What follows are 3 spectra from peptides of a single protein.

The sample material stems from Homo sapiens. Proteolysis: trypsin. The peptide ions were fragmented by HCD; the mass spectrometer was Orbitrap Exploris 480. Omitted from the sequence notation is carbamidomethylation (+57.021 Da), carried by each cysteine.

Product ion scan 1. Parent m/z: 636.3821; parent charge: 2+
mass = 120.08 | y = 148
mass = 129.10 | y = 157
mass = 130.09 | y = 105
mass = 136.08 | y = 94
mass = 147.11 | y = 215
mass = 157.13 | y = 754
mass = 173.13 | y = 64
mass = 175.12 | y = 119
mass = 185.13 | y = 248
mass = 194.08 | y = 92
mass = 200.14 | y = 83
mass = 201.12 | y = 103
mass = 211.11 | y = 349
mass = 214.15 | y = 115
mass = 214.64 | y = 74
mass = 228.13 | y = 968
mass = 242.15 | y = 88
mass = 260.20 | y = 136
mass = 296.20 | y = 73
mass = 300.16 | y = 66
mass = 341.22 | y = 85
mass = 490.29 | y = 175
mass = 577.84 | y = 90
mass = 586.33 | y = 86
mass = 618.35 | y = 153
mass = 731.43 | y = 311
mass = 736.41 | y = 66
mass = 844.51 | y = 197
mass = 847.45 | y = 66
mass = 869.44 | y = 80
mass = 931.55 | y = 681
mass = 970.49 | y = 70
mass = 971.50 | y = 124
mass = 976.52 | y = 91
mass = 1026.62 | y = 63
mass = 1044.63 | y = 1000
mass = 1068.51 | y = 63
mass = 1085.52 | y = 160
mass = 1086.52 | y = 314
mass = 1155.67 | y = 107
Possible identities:
* VQLSLLQTELK | 99%
Ion assignments: 147.11 is y1, 260.20 is y2, 490.29 is y4, 618.35 is y5, 731.43 is y6, 844.51 is y7, 931.55 is y8, 1044.63 is y9, 228.13 is b2, 341.22 is b3, 129.10 is y1-H2O, 130.09 is y1-NH3, 1026.62 is y9-H2O, 1155.67 is y10-NH3, 577.84 is y10-H2O 2+, 211.11 is b2-NH3, 200.14 is a2, 173.13 is int(LS-CO), 201.12 is int(LS), 214.15 is int(QL-CO), 242.15 is int(QL)

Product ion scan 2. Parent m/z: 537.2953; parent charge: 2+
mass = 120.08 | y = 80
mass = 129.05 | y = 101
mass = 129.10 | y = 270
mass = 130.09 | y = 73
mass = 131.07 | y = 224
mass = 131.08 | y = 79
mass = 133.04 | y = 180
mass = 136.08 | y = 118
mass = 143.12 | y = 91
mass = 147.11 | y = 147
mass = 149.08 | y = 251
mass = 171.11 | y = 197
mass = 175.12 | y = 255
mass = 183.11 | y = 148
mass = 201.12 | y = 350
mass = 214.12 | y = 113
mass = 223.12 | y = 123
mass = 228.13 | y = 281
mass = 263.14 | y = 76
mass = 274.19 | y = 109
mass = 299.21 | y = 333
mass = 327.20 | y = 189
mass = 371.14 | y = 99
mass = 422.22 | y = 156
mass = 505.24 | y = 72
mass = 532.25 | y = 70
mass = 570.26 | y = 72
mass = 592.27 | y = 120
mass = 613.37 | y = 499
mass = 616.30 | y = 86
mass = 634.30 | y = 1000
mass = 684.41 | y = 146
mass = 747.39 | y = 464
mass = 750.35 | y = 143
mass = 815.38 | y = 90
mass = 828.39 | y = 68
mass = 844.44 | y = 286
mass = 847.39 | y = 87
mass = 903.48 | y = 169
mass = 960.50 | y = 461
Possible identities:
* LGGVLPDSTSK | 99%
Ion assignments: 147.11 is y1, 422.22 is y4, 634.30 is y6, 747.39 is y7, 903.48 is y9, 960.50 is y10, 171.11 is b2, 228.13 is b3, 327.20 is b4, 129.10 is y1-H2O, 130.09 is y1-NH3, 616.30 is y6-H2O, 143.12 is a2, 299.21 is a4, 214.12 is int(GGV)

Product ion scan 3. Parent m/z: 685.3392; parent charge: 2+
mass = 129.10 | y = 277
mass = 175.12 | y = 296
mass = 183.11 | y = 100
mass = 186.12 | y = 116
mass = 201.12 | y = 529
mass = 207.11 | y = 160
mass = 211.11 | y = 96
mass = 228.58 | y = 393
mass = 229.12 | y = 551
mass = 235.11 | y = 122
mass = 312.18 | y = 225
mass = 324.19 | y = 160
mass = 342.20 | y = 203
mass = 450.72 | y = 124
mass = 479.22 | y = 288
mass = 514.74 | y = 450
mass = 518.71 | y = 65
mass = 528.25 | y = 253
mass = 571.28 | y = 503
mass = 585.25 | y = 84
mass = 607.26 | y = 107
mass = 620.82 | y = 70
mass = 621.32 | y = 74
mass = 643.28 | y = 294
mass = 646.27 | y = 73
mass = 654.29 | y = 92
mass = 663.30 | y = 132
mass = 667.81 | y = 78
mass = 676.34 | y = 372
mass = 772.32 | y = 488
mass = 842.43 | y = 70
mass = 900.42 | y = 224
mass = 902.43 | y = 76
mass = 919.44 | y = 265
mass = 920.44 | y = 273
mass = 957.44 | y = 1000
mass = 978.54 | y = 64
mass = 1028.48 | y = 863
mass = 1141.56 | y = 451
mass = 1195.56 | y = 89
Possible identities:
* EVLAGKEDSEHR | 99%
Ion assignments: 175.12 is y1, 312.18 is y2, 528.25 is y4, 643.28 is y5, 772.32 is y6, 900.42 is y7, 450.72 is y7 2+, 957.44 is y8, 479.22 is y8 2+, 1028.48 is y9, 514.74 is y9 2+, 1141.56 is y10, 571.28 is y10 2+, 620.82 is y11 2+, 229.12 is b2, 342.20 is b3, 842.43 is b8, 1195.56 is b11, 211.11 is b2-H2O, 324.19 is b3-H2O, 201.12 is a2, 676.34 is prec-H2O 2+, 186.12 is int(GK), 621.32 is y11 2+ 13C

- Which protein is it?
  Pericentrin (PCNT, O95613).